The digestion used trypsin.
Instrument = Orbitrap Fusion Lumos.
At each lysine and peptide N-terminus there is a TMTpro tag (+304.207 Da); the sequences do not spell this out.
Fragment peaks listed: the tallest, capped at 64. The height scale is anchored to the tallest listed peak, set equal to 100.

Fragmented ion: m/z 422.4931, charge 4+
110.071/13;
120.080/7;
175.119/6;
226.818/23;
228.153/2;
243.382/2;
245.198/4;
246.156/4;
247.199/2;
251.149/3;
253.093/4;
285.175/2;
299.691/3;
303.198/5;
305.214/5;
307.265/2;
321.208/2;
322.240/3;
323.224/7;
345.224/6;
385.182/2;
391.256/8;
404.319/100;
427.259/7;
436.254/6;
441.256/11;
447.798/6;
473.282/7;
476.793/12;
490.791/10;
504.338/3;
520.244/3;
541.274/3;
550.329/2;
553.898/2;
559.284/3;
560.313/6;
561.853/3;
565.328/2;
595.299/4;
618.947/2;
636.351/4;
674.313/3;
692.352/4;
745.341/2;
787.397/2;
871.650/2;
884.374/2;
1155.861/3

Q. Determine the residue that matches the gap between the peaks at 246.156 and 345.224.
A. The observed gap, 99.068, agrees with the residue mass of valine (V), 99.068.

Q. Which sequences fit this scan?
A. RHPWVFSGAVAR
Certainty: 99%

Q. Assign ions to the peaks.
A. 110.071 is immonium H; 120.080 is immonium F; 175.119 is y1; 246.156 is y2; 299.691 is b2²⁺; 305.214 is tag ion; 345.224 is y3; 441.256 is b4²⁺; 473.282 is y5; 490.791 is b5²⁺; 560.313 is y6; 636.351 is b8²⁺

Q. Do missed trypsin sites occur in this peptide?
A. After R1; 1 in total.